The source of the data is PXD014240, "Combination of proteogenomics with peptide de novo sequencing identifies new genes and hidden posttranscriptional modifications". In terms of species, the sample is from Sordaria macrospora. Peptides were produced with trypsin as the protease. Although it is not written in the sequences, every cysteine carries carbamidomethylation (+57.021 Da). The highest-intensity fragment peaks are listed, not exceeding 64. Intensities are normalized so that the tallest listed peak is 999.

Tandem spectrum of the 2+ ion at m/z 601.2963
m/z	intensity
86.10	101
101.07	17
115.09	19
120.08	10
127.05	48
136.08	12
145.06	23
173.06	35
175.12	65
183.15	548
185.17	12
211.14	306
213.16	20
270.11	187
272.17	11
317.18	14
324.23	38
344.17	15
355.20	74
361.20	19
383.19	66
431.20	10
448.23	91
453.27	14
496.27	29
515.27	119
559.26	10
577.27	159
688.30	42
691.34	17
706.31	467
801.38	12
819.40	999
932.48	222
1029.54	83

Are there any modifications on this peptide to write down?
No reportable modification.

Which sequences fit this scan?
{"GDPIIEESWR": 0.99}

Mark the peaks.
819.40 (y6), 183.15 (int PI-28), 706.31 (y5), 211.14 (int PI), 932.48 (y7), 270.11 (b3), 577.27 (y4), 515.27 (y8^2), 86.10 (imm L/I), 448.23 (y3), 1029.54 (y8), 355.20 (a4), 383.19 (b4), 175.12 (y1), 688.30 (y5-18), 324.23 (int PII), 173.06 (b2), 496.27 (b5), 145.06 (a2), 361.20 (y2), 344.17 (y2-17), 453.27 (int PIIE), 801.38 (y6-18), 559.26 (y4-18), 431.20 (y3-17)